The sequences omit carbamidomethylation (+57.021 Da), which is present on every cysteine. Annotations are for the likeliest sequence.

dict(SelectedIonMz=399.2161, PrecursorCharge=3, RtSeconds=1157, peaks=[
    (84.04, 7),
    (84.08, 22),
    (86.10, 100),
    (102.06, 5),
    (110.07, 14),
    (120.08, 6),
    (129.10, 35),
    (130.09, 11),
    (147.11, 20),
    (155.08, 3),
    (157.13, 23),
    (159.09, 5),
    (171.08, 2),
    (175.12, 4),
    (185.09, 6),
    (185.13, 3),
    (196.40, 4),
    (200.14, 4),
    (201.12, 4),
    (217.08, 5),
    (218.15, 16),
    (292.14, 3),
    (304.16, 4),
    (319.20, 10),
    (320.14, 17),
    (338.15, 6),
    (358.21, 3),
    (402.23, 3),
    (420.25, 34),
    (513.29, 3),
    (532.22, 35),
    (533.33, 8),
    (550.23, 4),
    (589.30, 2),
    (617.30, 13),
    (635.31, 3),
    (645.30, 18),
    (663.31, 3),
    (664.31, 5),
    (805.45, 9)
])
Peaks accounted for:
y1 +K 147.11
y2 +A 218.15
y3 +T 319.20
y4 +T 420.25
y5 +L 533.33
b3 +EAH 338.15
b6 +PDI 663.31
y1-H2O 129.10
y1-NH3 130.09
y2-H2O 200.14
y2-NH3 201.12
y4-H2O 402.23
b3-H2O 320.14
b5-H2O 532.22
b6-H2O 645.30
a1 102.06
immonium E-H2O 84.04
immonium K-NH3 84.08
immonium L/I 86.10
immonium H 110.07
Possible identities:
#1 EAHPDILTTAK - confident
PTMs: none
Calculated mass: 1194.6245 Da
Bond coverage: 6 of 10
Protein: acetylornithine transaminase (SMACR_04149, A0A8S8ZNZ3)
Protein positions: 298-308
Protein's organism: Sordaria macrospora
Observed mass: 1194.626 Da

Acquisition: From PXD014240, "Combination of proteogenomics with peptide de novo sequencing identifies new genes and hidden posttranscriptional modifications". Taxon: Sordaria macrospora. Conditions of this sample: strain: R19027 (wild type); genotype: wild type; genome: PRJNA391581; material: mycelium; time: 7 days; medium: BMM liquid medium; method: trypsin digestion, pH 8. Proteins were digested with trypsin.